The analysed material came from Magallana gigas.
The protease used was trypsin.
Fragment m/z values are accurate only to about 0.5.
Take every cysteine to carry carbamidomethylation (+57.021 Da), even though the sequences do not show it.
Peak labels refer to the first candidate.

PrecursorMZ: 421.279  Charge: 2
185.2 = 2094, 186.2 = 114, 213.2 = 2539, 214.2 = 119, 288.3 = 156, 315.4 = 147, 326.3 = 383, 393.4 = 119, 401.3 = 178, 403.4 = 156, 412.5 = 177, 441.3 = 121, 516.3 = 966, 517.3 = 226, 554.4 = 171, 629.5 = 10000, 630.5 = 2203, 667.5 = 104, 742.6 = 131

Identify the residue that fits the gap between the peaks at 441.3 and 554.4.
The match is leucine or isoleucine (L/I): gap 113.1, residue mass 113.1.

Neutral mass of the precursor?
840.543 Da, i.e. (m/z − 1.00728) × 2.

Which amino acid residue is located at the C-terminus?
R, that is, arginine.

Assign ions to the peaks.
288.3	y2 +LR
401.3	y3 +L
516.3	y4 +D
629.5	y5 +L
213.2	b2 +VI
326.3	b3 +L
441.3	b4 +D
554.4	b5 +L
667.5	b6 +L
185.2	a2
517.3	y4 M+1
630.5	y5 M+1

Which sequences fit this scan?
VILDLLR
How sure: highly likely
Next best: none

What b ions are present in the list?
b2, b3, b4, b5 and b6.

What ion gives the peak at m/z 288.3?
m/z 288.3 represents y2, namely the last 2 residues (LR), charge 1+.